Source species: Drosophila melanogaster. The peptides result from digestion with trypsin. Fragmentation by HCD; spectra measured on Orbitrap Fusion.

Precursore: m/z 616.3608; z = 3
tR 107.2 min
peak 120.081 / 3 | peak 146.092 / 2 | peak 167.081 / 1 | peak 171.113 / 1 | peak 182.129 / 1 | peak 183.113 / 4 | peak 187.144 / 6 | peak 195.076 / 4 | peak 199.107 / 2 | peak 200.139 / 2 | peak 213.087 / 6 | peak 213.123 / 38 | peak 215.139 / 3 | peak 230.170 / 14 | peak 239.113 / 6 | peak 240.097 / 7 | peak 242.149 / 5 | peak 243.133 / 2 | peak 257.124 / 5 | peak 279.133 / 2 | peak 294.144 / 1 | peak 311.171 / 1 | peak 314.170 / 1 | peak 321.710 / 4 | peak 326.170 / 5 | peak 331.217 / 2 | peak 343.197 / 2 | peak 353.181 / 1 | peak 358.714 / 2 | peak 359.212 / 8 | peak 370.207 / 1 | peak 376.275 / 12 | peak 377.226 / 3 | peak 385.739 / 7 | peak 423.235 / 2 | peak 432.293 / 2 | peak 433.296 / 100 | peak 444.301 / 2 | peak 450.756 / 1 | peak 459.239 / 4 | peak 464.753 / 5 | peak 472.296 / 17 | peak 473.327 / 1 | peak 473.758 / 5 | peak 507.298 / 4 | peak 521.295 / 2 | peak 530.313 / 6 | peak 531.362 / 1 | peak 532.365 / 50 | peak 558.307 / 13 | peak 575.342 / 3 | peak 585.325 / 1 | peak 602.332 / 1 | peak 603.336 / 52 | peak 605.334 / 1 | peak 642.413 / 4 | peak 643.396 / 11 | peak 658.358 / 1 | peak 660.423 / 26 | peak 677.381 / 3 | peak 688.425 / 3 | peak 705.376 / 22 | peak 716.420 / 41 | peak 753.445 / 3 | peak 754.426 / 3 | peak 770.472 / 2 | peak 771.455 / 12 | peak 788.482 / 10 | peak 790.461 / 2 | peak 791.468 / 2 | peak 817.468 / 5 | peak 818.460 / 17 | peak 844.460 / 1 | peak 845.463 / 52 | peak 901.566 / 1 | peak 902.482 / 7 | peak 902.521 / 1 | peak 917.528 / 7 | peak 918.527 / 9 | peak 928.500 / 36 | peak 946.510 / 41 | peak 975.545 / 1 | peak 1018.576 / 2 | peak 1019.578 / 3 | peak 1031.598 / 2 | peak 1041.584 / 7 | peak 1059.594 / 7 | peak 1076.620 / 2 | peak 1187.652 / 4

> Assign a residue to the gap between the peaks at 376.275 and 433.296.
gap=57.021; residue=glycine (G); residue mass=57.021

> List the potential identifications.
(tmt)-ELMLETLQQVGK(tmt)
Estimated confidence: 99%
Alternatives: none in contention

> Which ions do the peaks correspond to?
187.144  internal TL-CO
215.139  internal TL
230.170  whole tag
242.149  internal LQ
243.133  internal LE
257.124  internal QQ
331.217  a1
343.197  internal TLQ
359.212  b1
370.207  internal LQQ
376.275  y1
433.296  y2
444.301  a2
472.296  b2
532.365  y3
575.342  a3
585.325  b3-H2O
603.336  b3
642.413  y4-H2O
643.396  y4-NH3
660.423  y4
688.425  a4
716.420  b4
771.455  y5-NH3
788.482  y5
817.468  a5
845.463  b5
901.566  y6
928.500  b6-H2O
946.510  b6
1031.598  a7
1041.584  b7-H2O
1059.594  b7
1187.652  b8

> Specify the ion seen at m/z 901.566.
What appears at m/z 901.566 is y6, namely the last 6 residues (LQQVGK), charge 1+.

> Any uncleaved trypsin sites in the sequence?
There are none.

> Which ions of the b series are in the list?
b1, b2, b3, b4, b5, b6, b7 and b8.

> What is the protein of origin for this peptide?
Msr-110, isoform C (Msr-110, Q8IQ63), residues 104 to 115.